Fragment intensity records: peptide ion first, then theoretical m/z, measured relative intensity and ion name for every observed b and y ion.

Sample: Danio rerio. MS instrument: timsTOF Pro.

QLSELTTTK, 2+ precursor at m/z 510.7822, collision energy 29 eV
450.2558;9999 [y4]
692.3825;7172 [y6]
779.4146;5327 [y7]
563.3399;5161 [y5]
892.4986;4077 [y8]
329.1819;3859 [b3]
349.2082;3261 [y3]
458.2245;2500 [b4]
242.1499;2445 [b2]
672.3563;2282 [b6]
248.1605;1793 [y2]
773.4040;1413 [b7]
874.4517;1141 [b8]

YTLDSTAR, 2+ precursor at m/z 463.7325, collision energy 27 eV
662.3468;9999 [y6]
434.2358;3823 [y4]
549.2627;3315 [y5]
763.3945;2379 [y7]
246.1561;1604 [y2]
493.2293;1390 [b4]
347.2037;1283 [y3]
265.1183;802 [b2]
681.3090;535 [b6]

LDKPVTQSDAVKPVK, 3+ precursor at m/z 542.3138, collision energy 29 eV
343.2340;9999 [y3]
586.3377;9286 [y11²⁺]
634.8641;9140 [y12²⁺]
756.4614;8715 [y7]
528.2720;5571 [b10²⁺]
422.2504;5429 [y8²⁺]
698.9116;5288 [y13²⁺]
641.4344;5000 [y6]
756.4250;4855 [y14²⁺]
357.2133;4714 [b3]
782.4407;4714 [b7]
536.8035;4284 [y10²⁺]
553.3344;3857 [b5]
1055.5367;3713 [b10]
1072.5997;3427 [y10]
471.3289;3000 [y4]
654.3821;3000 [b6]
739.9143;3000 [b14²⁺]
971.5520;3000 [y9]
984.4996;1571 [b9]
843.4935;1428 [y8]
570.3973;1285 [y5]

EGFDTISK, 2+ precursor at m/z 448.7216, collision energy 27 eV
563.3035;9999 [y5]
347.2289;8983 [y3]
448.2766;6440 [y4]
234.1448;4067 [y2]
449.1667;3220 [b4]
767.3934;3220 [y7]
550.2144;3134 [b5]
710.3719;2881 [y6]

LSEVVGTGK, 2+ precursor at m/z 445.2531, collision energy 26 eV
776.4149;9999 [y8]
461.2718;9682 [y5]
689.3828;5746 [y7]
330.1660;5424 [b3]
585.3243;4787 [b6]
560.3402;4362 [y6]
362.2034;958 [y4]

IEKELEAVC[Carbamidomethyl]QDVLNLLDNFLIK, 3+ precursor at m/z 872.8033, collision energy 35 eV
912.5037;9999 [b8]
877.9533;8168 [b15²⁺]
1089.6302;7680 [y9]
613.3555;4633 [b5]
707.8478;4267 [b12²⁺]
658.3135;4023 [b11²⁺]
975.5873;2683 [y8]
742.3981;2439 [b6]
749.4192;2439 [y6]
862.5033;1463 [y7]
1414.6882;1341 [b12]
520.3494;1097 [y4]

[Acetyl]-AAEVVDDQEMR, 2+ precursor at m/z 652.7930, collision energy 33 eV
314.1347;9999 [b3]
793.3145;6987 [y6]
678.2875;6450 [y5]
892.3829;6342 [y7]
512.2715;5805 [b5]
991.4513;5805 [y8]
435.2020;5590 [y3]
563.2606;4409 [y4]
306.1594;3979 [y2]
413.2031;3654 [b4]
1191.5310;2365 [y10]
1120.4939;968 [y9]

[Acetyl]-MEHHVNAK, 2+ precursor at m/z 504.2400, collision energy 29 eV
577.2188;9999 [b4]
440.1598;8568 [b3]
834.4217;6191 [y7]
568.3202;4919 [y5]
431.2613;3332 [y4]
790.3301;3015 [b6]
705.3791;1745 [y6]
861.3672;1587 [b7]
676.2872;1428 [b5]

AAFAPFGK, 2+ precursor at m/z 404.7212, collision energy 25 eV
448.2554;9999 [y4]
519.2925;6991 [y5]
351.2027;3618 [y3]
361.1870;3576 [b4]
290.1499;2724 [b3]
666.3610;2357 [y6]
737.3981;2317 [y7]
204.1343;1097 [y2]

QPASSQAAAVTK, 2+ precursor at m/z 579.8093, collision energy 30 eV
347.2289;9999 [y3]
418.2660;6899 [y4]
560.3402;5698 [y6]
248.1605;5600 [y2]
741.3526;4899 [b8]
471.2198;3899 [b5]
688.3988;3899 [y7]
933.5000;3601 [y10]
489.3031;2700 [y5]
670.3155;2500 [b7]
384.1878;2199 [b4]
775.4308;900 [y8]
862.4629;900 [y9]

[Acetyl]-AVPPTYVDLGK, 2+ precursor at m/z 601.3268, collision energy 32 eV
795.4247;9999 [y7]
694.3770;7026 [y6]
432.2453;6620 [y4]
317.2183;5673 [y3]
531.3137;4055 [y5]
310.1761;1351 [b3]
892.4775;1351 [y8]
989.5302;1216 [y9]

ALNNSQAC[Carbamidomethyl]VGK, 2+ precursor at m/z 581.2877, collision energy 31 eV
749.3610;9999 [y7]
463.2333;4426 [y4]
977.4469;3999 [y9]
534.2704;3701 [y5]
863.4040;3320 [y8]
662.3290;2851 [y6]
303.2027;2468 [y3]
628.3049;1660 [b6]
185.1284;1234 [b2]
500.2463;979 [b5]
299.1714;936 [b3]
413.2143;893 [b4]
204.1343;468 [y2]
699.3420;425 [b7]
958.4411;425 [b9]

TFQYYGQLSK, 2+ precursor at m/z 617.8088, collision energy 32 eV
858.4356;9999 [y7]
695.3723;5722 [y6]
532.3090;5327 [y5]
347.2289;4472 [y3]
377.1819;4472 [b3]
249.1234;3618 [b2]
986.4942;3618 [y8]
475.2875;2895 [y4]
234.1448;1644 [y2]
760.3301;1644 [b6]
540.2453;1382 [b4]
703.3086;1316 [b5]